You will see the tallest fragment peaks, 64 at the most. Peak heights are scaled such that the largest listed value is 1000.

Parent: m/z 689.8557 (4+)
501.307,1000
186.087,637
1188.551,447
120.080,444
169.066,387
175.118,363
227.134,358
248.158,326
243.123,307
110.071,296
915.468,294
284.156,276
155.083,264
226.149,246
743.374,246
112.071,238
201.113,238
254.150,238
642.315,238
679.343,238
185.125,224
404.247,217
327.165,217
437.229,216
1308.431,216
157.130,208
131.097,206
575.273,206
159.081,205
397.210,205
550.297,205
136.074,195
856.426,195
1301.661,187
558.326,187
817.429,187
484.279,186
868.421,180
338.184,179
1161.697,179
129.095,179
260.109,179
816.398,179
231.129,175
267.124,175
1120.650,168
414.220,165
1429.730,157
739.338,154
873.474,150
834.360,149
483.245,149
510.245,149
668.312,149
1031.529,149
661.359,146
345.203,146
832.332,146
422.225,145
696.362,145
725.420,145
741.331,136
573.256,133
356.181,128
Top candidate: GQIALSAANIDKSWIGTDVHELFDR [high, 90%]
PTMs: none; Formula: C122H190N34O39; Calculated monoisotopic mass: 2755.3929 Da; Precursor error: +0.3 ppm; From protein: Transcriptional regulators (Cgl1910, Q8NPA4); Measured neutral mass: 2755.394 Da
Peak labels: 175.118: y1 | 550.297: y4 | 679.343: y5 | 816.398: y6 | 915.468: y7 | 1188.551: y10 | 1301.661: y11 | 186.087: b2 | 642.315: y11-H2O²⁺ | 110.071: imm H | 120.080: imm F

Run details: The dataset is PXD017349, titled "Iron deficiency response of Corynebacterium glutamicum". Species: Corynebacterium glutamicum ATCC 13032. The sample: strain: ATCC 13032; genotype: wild type; material: cells; medium: glucose minimal medium; time: late exponential phase; treatment: regular iron; dose: 36 µM iron. The proteins underwent trypsin digestion. Acquired on TripleTOF 6600.